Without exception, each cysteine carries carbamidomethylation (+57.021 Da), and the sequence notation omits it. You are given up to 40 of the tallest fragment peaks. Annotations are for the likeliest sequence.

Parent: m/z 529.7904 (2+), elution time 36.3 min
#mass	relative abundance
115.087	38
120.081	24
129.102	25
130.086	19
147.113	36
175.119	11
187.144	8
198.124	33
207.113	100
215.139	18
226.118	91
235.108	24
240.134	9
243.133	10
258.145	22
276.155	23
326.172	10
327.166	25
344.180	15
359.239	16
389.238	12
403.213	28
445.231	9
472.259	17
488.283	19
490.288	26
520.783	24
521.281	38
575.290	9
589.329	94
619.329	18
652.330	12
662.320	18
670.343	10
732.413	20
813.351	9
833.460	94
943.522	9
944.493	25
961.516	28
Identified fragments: 147.113 (y1), 276.155 (y2), 389.238 (y3), 490.288 (y4), 619.329 (y5), 732.413 (y6), 833.460 (y7), 961.516 (y8), 226.118 (b2), 327.166 (b3), 670.343 (b6), 129.102 (y1-H2O), 130.086 (y1-NH3), 258.145 (y2-H2O), 944.493 (y8-NH3), 472.259 (y8-H2O++), 652.330 (b6-H2O), 198.124 (a2), 520.783 (precursor-H2O++), 521.281 (precursor-NH3++), 187.144 (int. TL-CO), 215.139 (int. TL), 243.133 (int. LE), 326.172 (int. TLE-H2O), 344.180 (int. TLE), 445.231 (int. TLET)
ID: PQTLETLEK 0.99
Chemical formula: C46H79N11O17
Mass error: +0.7 ppm
Bonds covered: 8 of 8
From protein: Beta,beta-carotene 15,15'-dioxygenase (BCO1, Q9HAY6)
Position in protein: 149-157
Organism: Homo sapiens
Measured neutral mass: 1057.566 Da
Order taken from the database: none

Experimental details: Sample organism: Homo sapiens. The fragments were produced by HCD.